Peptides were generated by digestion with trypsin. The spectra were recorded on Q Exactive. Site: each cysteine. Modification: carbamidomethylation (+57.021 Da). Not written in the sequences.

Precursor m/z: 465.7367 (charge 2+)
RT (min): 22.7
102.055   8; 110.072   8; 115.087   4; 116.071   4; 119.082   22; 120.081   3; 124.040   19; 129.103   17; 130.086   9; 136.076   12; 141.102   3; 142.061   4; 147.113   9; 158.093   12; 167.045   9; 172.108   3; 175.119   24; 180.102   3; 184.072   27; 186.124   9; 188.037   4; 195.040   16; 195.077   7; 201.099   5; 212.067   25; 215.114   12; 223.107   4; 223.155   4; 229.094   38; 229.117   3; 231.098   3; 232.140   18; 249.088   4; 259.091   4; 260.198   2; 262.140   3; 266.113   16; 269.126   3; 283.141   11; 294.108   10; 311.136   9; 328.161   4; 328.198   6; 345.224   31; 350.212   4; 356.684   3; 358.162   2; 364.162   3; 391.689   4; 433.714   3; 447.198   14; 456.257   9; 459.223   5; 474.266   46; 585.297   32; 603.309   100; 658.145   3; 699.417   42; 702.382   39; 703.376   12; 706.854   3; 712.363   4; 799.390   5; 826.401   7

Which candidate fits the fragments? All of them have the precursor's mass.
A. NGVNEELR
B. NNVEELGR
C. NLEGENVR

B

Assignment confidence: 0.99
Peak labels: immonium E = 102.055, y1-NH3 = 158.093, y1 = 175.119, a2 = 201.099, b2-NH3 = 212.067, y2-NH3 = 215.114, b2 = 229.094, int(VE) = 229.117, int(EE-CO) = 231.098, y2 = 232.140, int(EE) = 259.091, b3-NH3 = 311.136, b3 = 328.161, y3-NH3 = 328.198, y3 = 345.224, int(VEE) = 358.162, y4-H2O = 456.257, y4 = 474.266, y5-H2O = 585.297, y5 = 603.309, y6 = 702.382, y7-NH3 = 799.390